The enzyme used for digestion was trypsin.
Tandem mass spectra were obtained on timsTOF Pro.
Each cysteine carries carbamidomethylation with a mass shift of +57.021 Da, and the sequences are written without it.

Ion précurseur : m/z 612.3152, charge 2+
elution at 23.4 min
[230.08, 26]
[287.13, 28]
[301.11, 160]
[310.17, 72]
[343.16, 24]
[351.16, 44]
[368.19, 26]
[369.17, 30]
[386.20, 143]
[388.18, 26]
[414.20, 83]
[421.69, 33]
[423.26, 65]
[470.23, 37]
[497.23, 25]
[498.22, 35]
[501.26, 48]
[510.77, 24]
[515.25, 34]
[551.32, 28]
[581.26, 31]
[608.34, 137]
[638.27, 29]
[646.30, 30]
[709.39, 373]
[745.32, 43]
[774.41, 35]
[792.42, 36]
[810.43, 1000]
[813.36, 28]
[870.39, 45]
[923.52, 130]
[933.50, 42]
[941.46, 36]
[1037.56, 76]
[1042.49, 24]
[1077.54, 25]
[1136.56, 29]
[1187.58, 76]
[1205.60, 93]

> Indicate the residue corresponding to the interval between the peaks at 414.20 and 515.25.
A residue mass of 101.05, that of threonine (T), matches the observed gap of 101.05.

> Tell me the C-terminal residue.
K = lysine.

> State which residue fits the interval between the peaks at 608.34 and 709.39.
gap=101.05; residue=threonine (T); residue mass=101.05

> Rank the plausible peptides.
ADNITTGQIYK
Confidence in the match: almost certain, 99%

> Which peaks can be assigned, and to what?
310.17 (y2), 423.26 (y3), 551.32 (y4), 608.34 (y5), 709.39 (y6), 810.43 (y7), 923.52 (y8), 1037.56 (y9), 301.11 (b3), 414.20 (b4), 515.25 (b5), 792.42 (y7-H2O), 510.77 (y9-NH3²⁺), 497.23 (b5-H2O), 498.22 (b5-NH3), 386.20 (a4), 287.13 (int. TGQ)

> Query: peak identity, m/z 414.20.
The peak at m/z 414.20 belongs to b4, i.e. the first 4 residues (ADNI), charge 1+.